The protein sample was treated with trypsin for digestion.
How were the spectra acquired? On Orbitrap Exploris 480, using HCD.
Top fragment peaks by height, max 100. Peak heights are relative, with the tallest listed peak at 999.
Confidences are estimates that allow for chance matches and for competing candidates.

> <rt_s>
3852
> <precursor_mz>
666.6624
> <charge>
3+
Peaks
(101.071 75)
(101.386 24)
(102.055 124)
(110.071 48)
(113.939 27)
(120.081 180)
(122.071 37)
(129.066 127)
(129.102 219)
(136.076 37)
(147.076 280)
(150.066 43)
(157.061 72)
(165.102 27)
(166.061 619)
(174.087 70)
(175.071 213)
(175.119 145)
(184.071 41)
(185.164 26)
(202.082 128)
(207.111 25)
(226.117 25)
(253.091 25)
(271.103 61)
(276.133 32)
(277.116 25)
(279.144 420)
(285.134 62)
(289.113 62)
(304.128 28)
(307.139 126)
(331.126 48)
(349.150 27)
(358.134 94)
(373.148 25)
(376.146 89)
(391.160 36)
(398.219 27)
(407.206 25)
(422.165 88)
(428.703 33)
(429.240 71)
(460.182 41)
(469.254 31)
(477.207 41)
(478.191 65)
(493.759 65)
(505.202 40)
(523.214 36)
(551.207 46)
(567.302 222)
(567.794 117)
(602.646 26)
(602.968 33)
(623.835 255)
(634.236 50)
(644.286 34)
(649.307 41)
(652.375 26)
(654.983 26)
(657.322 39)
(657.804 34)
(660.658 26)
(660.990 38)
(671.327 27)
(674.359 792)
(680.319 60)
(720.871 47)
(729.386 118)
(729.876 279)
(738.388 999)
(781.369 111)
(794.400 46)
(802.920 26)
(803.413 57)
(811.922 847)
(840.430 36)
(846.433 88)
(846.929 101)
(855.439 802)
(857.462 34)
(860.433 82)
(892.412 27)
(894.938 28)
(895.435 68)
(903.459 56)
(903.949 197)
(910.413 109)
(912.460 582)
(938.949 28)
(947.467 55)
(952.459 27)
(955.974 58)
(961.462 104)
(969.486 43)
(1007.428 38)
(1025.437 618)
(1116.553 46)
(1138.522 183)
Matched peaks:
101.071  immonium Q
102.055  immonium E
120.081  immonium F
147.076  a2
157.061  b2-H2O
174.087  SN-CO internal
175.071  b2
175.119  y1
184.071  SN-H2O internal
202.082  SN internal
271.103  b3-H2O
276.133  FQ internal
277.116  FE internal
289.113  b3
349.150  NSF internal
358.134  b4-H2O
373.148  FEN-H2O internal
376.146  b4
391.160  FEN internal
429.240  y7^2
477.207  NSFQ internal
493.759  y8^2
505.202  b5-H2O
523.214  b5
623.835  y10^2
660.658  p-H2O^3
660.990  p-NH3^3
674.359  y11^2
729.386  y12-H2O^2
729.876  y12-NH3^2
738.388  y12^2
802.920  y13-H2O^2
803.413  y13-NH3^2
811.922  y13^2
846.433  y14-H2O^2
846.929  y14-NH3^2
855.439  y14^2
857.462  y7
903.459  y15-H2O^2
903.949  y15-NH3^2
912.460  y15^2
947.467  y16-NH3^2
955.974  y16^2
969.486  y8-NH3
1116.553  y9-NH3
Proposed sequence: SSNSFQTLFENQNGRIR, 99%
Chemical formula: C84H132N28O29
Mass error: -3.1 ppm
Matched intensity: 62%
Cleavages seen: 10 of 16
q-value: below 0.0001
Precursor neutral mass: 1996.965 Da